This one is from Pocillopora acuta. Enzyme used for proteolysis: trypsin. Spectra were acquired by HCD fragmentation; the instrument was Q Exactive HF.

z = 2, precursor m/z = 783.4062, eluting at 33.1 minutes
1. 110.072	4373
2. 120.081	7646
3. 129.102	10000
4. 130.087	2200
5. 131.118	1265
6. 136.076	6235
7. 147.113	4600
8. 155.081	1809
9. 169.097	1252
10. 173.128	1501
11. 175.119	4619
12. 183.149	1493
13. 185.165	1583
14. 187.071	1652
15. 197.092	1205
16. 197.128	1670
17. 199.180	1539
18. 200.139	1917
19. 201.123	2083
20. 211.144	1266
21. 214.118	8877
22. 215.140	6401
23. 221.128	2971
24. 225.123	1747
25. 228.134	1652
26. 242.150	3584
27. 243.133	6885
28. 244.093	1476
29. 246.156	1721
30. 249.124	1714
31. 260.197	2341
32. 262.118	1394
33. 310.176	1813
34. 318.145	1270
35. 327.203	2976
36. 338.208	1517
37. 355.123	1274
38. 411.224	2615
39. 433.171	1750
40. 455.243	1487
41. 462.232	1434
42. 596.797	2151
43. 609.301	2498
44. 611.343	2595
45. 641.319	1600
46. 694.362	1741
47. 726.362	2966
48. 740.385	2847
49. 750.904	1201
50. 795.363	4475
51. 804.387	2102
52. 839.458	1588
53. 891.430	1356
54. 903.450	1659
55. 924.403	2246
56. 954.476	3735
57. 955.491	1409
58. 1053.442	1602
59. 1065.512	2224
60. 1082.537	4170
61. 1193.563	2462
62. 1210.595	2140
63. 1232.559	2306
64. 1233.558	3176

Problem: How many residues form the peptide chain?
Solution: The peptide is 13 residues long.

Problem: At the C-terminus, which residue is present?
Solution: Lysine, i.e. K.

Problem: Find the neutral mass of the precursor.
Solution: 1564.798 Da, which is the difference m/z − 1.00728 multiplied by 2.

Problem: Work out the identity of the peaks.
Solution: 147.113: y1 +K, 310.176: y2 +Y, 411.224: y3 +T, 611.343: y5 +SL, 740.385: y6 +E, 839.458: y7 +V, 954.476: y8 +D, 1082.537: y9 +Q, 1210.595: y10 +Q, 243.133: b2 +EL, 129.102: y1-H2O, 130.087: y1-NH3, 1065.512: y9-NH3, 1193.563: y10-NH3, 596.797: y10-H2O(2+), 225.123: b2-H2O, 338.208: b3-H2O, 215.140: a2, 136.076: Imm-Y

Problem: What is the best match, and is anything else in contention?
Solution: {"ELLQQDVESLTYK": "very high"}
Apparently also in the isolation window: AFVHWYVGEGM(ox)EEGEFSEAR, charge 3, m/z 782.68; its peaks: 175.119: y1, 246.156: y2, 455.243: b4, 462.232: y4, 609.301: y5, 641.319: b5, 795.363: y7, 804.387: b6, 903.450: b7, 924.403: y8, 1053.442: y9